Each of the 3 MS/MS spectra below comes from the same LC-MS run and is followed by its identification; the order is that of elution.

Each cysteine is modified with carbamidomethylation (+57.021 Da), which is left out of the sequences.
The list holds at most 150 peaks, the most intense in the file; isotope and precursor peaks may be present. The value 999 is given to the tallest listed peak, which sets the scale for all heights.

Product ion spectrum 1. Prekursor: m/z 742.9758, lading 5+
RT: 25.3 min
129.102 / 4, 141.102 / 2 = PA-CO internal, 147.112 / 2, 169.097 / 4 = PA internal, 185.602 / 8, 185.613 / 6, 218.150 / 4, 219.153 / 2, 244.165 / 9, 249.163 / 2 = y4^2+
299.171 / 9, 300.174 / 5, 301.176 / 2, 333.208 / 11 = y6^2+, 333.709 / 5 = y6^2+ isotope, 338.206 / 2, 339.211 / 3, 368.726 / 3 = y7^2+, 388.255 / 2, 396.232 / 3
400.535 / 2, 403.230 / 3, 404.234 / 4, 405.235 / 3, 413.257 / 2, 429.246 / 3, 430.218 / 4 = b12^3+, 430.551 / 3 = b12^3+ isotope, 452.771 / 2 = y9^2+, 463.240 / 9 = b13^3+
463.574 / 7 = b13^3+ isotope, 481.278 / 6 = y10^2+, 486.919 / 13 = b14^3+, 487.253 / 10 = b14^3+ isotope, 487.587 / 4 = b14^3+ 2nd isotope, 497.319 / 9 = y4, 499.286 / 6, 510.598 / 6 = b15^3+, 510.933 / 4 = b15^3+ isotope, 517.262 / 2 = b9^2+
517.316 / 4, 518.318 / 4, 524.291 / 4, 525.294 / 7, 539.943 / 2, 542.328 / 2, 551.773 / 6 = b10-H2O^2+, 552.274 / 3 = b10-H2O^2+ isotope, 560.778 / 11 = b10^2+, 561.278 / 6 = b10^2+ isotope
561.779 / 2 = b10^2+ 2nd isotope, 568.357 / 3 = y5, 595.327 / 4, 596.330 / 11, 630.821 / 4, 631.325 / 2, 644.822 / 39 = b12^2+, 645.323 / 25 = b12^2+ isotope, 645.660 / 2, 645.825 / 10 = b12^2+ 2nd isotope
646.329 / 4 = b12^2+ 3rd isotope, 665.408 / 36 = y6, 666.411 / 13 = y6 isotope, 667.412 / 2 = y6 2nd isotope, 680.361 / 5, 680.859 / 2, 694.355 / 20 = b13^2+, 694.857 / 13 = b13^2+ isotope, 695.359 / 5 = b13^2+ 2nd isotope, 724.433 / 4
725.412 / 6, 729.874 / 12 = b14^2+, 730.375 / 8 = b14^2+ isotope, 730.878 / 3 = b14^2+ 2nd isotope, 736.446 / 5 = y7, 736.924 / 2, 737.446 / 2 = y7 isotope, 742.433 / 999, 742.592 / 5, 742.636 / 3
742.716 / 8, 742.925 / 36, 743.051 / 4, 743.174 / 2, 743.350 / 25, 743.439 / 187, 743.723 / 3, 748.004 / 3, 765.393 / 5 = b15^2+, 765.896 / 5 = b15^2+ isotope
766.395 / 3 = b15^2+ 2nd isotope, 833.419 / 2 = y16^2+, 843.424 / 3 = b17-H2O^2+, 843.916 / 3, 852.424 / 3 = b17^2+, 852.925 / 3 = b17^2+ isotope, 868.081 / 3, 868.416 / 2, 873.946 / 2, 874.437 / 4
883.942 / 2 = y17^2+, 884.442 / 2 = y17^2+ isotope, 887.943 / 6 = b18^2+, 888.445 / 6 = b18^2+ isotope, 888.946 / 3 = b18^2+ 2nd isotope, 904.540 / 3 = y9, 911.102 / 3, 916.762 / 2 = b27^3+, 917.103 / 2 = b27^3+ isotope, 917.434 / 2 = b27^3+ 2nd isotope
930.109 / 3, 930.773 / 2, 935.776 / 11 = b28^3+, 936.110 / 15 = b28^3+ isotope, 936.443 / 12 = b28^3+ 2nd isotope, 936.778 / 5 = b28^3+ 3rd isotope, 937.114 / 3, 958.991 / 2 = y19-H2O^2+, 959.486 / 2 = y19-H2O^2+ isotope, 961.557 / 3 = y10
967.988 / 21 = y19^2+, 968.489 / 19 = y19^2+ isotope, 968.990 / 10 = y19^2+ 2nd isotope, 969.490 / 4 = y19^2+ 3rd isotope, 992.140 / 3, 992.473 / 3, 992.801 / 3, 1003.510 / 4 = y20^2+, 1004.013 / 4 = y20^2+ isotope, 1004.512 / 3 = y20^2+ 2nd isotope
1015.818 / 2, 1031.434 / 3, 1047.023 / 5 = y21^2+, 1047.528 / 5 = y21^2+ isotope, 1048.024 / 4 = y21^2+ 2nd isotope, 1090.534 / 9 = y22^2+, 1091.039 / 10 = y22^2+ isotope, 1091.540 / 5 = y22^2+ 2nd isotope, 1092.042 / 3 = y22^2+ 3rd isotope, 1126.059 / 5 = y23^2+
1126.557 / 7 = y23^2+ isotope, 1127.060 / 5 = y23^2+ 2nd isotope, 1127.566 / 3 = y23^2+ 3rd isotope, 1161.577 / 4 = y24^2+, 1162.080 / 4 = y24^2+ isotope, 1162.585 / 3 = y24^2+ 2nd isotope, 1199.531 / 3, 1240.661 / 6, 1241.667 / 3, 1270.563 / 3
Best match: RSRPQASSYSPAVAASSAPATHTSYSEGPAAPAPKPR with an M+2 precursor (99%)
Formula: C159H250N50O53
Calculated monoisotopic mass: 3707.8404 Da

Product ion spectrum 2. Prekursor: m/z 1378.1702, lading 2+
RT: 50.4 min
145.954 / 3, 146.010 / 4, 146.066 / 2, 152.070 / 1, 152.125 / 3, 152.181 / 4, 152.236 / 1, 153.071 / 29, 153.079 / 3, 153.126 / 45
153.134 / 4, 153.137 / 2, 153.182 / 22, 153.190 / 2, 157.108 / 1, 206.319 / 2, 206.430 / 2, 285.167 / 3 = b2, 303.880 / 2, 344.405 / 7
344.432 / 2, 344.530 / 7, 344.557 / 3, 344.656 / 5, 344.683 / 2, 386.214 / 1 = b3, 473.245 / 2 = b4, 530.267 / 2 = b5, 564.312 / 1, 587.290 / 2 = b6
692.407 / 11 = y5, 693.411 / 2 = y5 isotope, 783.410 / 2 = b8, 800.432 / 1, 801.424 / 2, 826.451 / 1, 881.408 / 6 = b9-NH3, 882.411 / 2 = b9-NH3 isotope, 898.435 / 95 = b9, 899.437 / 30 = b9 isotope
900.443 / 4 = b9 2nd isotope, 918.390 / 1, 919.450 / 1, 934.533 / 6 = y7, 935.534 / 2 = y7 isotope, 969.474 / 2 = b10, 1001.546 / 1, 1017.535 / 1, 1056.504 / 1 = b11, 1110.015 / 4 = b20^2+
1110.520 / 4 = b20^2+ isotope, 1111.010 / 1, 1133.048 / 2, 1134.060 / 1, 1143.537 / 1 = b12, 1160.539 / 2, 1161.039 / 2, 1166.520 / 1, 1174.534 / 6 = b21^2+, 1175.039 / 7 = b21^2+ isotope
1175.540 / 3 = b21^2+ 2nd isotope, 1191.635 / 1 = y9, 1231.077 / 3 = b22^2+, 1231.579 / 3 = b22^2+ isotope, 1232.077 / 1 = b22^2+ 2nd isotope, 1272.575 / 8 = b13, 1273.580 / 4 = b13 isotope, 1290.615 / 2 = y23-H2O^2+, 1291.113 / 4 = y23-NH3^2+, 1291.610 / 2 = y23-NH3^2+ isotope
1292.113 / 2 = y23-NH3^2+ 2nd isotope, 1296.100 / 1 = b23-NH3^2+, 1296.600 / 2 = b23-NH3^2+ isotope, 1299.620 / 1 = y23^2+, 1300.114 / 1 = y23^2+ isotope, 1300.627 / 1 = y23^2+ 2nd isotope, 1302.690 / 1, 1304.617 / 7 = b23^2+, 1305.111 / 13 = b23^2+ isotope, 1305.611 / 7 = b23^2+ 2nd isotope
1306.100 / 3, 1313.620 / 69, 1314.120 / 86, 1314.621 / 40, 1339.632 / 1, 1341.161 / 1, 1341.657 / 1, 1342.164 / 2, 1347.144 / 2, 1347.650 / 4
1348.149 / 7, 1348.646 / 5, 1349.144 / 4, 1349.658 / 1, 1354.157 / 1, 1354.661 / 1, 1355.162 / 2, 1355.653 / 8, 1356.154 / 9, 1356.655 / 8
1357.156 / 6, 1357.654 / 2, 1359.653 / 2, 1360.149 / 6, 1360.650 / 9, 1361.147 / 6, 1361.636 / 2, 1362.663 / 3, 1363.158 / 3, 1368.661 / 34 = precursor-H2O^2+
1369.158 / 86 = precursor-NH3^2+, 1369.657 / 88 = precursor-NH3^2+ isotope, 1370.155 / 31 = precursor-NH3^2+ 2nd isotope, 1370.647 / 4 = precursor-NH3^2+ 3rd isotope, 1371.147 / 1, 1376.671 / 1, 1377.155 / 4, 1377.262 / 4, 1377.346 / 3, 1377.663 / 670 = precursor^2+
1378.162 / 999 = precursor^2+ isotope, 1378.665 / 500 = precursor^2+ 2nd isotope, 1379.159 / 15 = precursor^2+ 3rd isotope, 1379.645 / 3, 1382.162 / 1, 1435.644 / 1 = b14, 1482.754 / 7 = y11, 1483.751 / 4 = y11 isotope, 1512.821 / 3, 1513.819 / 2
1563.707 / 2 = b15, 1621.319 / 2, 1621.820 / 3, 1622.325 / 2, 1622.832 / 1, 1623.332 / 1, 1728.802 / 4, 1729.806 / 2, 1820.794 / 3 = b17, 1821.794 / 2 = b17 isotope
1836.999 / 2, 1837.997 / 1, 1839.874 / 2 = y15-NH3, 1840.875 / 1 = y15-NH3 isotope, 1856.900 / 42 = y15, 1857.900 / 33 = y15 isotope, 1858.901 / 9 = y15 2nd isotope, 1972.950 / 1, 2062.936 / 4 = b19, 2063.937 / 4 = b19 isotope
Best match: RQTSGGPVDASSEYQQELERELFK with an M+1 precursor (99%)
Formula: C117H184N34O43
Calculated monoisotopic mass: 2753.3257 Da

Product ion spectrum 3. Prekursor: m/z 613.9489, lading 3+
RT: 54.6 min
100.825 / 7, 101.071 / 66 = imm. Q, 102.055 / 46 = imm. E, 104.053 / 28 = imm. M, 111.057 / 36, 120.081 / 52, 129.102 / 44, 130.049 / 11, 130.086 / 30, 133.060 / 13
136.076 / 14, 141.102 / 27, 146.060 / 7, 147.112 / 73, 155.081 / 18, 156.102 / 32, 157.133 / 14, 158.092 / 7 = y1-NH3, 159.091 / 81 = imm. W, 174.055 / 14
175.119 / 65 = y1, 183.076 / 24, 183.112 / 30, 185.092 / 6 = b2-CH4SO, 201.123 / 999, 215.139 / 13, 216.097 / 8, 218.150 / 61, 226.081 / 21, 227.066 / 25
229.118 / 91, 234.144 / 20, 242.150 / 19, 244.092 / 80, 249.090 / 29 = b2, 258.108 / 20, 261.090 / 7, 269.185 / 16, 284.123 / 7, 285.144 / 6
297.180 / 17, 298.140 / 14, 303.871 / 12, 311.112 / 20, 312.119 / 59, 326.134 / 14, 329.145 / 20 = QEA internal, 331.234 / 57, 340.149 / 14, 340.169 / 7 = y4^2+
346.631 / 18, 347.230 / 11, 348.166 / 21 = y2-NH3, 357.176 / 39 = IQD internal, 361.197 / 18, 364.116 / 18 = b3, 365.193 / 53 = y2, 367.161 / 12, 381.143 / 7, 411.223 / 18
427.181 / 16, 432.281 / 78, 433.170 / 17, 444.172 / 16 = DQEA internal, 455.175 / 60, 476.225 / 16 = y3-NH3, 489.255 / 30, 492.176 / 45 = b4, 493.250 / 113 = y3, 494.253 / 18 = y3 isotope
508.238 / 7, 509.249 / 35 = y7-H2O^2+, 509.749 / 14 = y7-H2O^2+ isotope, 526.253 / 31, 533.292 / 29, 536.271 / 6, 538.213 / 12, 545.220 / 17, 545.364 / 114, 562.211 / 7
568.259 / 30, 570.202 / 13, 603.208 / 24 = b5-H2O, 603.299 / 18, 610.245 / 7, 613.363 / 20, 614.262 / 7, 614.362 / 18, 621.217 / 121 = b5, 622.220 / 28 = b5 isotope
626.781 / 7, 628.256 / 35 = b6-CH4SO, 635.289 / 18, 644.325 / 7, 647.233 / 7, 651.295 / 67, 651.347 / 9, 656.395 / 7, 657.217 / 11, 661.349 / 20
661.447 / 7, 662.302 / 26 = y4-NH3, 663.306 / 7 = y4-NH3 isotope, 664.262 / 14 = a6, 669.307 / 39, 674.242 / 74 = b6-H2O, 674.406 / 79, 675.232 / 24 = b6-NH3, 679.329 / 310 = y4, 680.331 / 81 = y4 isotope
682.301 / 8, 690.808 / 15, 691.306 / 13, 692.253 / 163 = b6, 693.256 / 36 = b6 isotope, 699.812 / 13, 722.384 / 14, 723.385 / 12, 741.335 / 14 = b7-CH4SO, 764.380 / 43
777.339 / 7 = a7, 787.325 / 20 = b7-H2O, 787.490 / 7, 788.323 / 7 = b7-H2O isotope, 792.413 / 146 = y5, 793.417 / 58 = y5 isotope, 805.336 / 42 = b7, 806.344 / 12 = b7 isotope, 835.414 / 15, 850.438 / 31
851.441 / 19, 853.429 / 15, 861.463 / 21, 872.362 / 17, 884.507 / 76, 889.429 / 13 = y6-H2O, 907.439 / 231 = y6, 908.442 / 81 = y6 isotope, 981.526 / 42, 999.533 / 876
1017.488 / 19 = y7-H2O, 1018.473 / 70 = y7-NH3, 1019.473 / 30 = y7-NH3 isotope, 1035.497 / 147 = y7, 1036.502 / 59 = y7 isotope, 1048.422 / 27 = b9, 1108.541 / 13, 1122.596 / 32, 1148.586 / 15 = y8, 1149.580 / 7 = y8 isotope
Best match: M(ox)TDQEAIQDLWQW(kyn)R (90%)
Formula: C79H118N22O27S
Calculated monoisotopic mass: 1838.8257 Da

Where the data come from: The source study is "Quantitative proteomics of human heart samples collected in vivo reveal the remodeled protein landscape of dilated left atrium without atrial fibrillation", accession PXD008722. The sample material stems from Homo sapiens. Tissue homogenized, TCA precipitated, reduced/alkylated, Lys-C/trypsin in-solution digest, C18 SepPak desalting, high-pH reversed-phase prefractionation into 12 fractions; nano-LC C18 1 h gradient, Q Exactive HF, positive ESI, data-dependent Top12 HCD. Sample conditions: material: right atrium biopsy; clinical group: mitral valve regurgitation; fraction: 9. Protein cleavage by trypsin. Fragmentation | HCD.